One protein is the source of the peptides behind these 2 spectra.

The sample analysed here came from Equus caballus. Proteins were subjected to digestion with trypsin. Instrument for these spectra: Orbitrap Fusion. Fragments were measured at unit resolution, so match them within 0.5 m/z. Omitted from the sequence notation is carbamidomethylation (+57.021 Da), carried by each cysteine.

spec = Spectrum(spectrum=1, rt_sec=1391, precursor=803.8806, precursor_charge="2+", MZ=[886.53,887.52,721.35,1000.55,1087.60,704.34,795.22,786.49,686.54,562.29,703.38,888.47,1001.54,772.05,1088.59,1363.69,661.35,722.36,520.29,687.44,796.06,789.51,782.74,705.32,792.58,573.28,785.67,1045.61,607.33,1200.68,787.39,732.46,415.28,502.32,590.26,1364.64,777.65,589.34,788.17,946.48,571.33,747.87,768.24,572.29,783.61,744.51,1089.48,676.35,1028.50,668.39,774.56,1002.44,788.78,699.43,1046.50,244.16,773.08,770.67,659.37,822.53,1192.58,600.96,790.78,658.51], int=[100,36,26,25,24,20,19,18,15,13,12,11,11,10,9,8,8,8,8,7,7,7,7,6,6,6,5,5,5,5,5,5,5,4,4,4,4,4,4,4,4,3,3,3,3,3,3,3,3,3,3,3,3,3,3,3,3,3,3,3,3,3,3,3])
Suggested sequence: SFGDLSNPGAVM[+15.9949]GNPK
Chance of being right: 0.99
Explained peaks:
244.16,y(2)
415.28,y(4)
562.29,y(5)
661.35,y(6)
732.46,y(7)
789.51,y(8)
886.53,y(9)
1000.55,y(10)
1087.60,y(11)
1200.68,y(12)
600.96,y(12) 2+
658.51,y(13) 2+
520.29,b(5)
607.33,b(6)
721.35,b(7)
946.48,b(10)
1045.61,b(11)
1192.58,b(12)
1363.69,b(14)
502.32,b(5)-H2O
589.34,b(6)-H2O
703.38,b(7)-H2O
704.34,b(7)-NH3
1028.50,b(11)-NH3
795.22,precursor-H2O 2+
705.32,b(7)-NH3 isotope
722.36,b(7) isotope
887.52,y(9) isotope
1001.54,y(10) isotope
1046.50,b(11) isotope
1088.59,y(11) isotope
1364.64,b(14) isotope

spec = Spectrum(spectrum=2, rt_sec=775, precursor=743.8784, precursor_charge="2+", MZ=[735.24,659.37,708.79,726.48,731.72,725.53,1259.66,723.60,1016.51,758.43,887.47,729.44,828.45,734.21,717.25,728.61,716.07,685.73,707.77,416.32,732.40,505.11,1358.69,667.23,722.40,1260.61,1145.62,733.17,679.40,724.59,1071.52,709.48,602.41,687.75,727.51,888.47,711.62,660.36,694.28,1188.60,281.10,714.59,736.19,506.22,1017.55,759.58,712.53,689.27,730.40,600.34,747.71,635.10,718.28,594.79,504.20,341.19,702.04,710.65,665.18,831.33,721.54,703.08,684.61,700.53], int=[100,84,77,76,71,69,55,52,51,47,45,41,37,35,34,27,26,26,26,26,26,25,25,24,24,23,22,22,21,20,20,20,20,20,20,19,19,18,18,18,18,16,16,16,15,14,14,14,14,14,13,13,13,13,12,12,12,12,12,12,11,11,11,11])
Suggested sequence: KVNEEEVGGEALGR
Chance of being right: 0.99
Explained peaks:
416.32,y(4)
602.41,y(6)
659.37,y(7)
758.43,y(8)
887.47,y(9)
1016.51,y(10)
1145.62,y(11)
1259.66,y(12)
1358.69,y(13)
600.34,b(5)
729.44,b(6)
828.45,b(7)
1071.52,b(10)
735.24,precursor-H2O 2+
660.36,y(7) isotope
730.40,b(6) isotope
759.58,y(8) isotope
888.47,y(9) isotope
1017.55,y(10) isotope
1260.61,y(12) isotope

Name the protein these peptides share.
Hemoglobin subunit beta (HBB, P02062).

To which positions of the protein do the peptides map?
KVNEEEVGGEALGR (17-30), SFGDLSNPGAVMGNPK (44-59).

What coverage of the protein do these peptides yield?
30 of 146 residues (21%).